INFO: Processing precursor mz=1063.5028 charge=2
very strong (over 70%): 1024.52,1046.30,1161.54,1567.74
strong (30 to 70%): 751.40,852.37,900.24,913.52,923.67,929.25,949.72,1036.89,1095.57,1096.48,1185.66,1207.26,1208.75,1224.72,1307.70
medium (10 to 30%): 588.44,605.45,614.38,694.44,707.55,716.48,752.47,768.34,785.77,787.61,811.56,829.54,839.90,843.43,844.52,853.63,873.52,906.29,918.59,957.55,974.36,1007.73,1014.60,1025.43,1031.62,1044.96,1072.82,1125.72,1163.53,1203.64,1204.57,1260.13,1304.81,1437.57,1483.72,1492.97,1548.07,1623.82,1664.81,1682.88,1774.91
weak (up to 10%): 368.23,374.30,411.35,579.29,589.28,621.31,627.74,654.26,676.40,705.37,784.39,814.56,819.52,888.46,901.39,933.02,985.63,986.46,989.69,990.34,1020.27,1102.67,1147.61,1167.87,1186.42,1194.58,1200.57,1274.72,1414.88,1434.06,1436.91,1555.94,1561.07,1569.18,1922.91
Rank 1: IDSSGVMEVIATATGN[Deamidated]GSSSNK
P(correct): 0.85
Close rivals: IDSSGVMEVIATATGNGSSSN[Deamidated]K (confidence 0.10)
Modified residues: deamidation on N16
Molecular formula: C85H144N24O37S
Calculated monoisotopic mass: 2124.9845 Da
Bond coverage: 11 of 21
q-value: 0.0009
Peak annotations under the best match:
mz,ion
579.29,y6
694.44,y7
751.40,y8
852.37,y9
1024.52,y11
1095.57,y12
1208.75,y13
1307.70,y14
654.26,y14^2
1567.74,y16
784.39,y16^2
949.72,y20^2
819.52,b8
918.59,b9
1031.62,b10
1102.67,b11
1203.64,b12
1274.72,b13
676.40,y7-H2O
853.63,y18-H2O^2
1185.66,b12-H2O
752.47,y8+i
1025.43,y11+i
1096.48,y12+i
1204.57,b12+i

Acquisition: Species listed for the study: Bathymodiolus thermophilus and Bathymodiolus azoricus. Recorded for this sample: material: gill tissue. enzyme=trypsin. Fragment tolerance: 0.5 m/z.